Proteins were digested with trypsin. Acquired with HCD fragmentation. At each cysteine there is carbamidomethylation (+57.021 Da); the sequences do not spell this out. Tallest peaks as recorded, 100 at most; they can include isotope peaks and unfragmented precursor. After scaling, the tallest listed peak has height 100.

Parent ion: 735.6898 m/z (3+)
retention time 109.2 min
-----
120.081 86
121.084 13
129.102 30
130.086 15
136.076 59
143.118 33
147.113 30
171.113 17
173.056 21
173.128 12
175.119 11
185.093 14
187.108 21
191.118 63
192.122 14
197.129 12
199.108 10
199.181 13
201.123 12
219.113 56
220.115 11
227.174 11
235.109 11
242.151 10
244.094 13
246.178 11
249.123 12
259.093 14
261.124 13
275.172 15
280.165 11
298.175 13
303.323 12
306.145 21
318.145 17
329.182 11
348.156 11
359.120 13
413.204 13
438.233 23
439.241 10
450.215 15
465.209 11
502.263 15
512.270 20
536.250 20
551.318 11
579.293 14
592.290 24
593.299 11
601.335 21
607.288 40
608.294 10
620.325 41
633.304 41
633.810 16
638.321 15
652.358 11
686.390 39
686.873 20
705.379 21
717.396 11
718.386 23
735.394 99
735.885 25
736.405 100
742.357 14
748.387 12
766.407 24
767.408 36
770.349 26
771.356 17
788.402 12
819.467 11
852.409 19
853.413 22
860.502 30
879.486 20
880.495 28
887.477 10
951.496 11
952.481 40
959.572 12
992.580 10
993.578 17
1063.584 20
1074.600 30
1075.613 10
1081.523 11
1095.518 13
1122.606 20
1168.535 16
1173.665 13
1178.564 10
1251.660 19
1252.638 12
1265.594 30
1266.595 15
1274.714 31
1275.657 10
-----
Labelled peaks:
  120.081 imm(F)
  121.084 imm(F) isotope
  129.102 y1-18
  130.086 y1-17
  136.076 imm(Y)
  143.118 a2
  147.113 y1
  171.113 b2
  306.145 int(AAY)
  318.145 int(PGY)
  450.215 y4
  536.250 int(PGYFA)
  607.288 int(PGYFAA)
  608.294 int(PGYFAA) isotope
  620.325 y6
  633.304 y12^2+
  633.810 y12^2+ isotope
  748.387 y7
  952.481 y9
  1081.523 y10
  1168.535 y11
  1265.594 y12
  1266.595 y12 isotope
Peptide: AVPGYFAAYPSEGFQGLDSTK
How sure: near certain
Modifications: none
Chemical formula: C102H145N23O32
Monoisotopic mass: 2204.0426 Da
Precursor error: +2.3 ppm
Matched intensity: 30%
Bonds covered: 9 of 20
Order not fixed by the main ion series: A1-V2, P3-Y9, G13-F14, G16-L17, D18-T20
Likely interfering peptide: AFEELINTIYQK (2+), giving b2 219.113, y2 275.172, b3 348.156, y3 438.233, y4 551.318, y6 766.407, y8 992.580